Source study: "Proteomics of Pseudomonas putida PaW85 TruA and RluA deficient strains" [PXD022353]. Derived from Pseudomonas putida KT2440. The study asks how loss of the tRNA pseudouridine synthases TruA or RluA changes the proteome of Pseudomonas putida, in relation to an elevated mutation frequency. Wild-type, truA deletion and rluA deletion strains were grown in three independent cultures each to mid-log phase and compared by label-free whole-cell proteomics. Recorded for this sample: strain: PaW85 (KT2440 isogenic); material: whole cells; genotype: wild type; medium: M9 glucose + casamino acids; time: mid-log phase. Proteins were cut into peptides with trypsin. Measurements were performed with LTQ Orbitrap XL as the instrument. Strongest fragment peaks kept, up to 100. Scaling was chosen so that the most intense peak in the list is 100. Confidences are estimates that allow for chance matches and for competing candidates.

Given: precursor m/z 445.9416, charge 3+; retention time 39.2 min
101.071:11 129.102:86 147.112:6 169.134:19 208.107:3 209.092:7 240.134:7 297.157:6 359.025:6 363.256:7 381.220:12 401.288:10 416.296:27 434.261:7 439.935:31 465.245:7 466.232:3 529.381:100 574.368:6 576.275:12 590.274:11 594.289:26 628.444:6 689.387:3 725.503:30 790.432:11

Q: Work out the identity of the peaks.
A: 147.112: y_1 | 416.296: y_3 | 529.381: y_4 | 628.444: y_5 | 725.503: y_6 | 363.256: y_6^2+ | 129.102: y_1-H2O | 208.107: b_2-H2O | 209.092: b_2-NH3 | 465.245: b_4-H2O | 466.232: b_4-NH3 | 594.289: b_5-NH3 | 297.157: b_5-H2O^2+ | 101.071: a_1 | 439.935: prec-H2O^3+

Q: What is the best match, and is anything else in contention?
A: QPEKQPVIIRK
ID confidence: 99%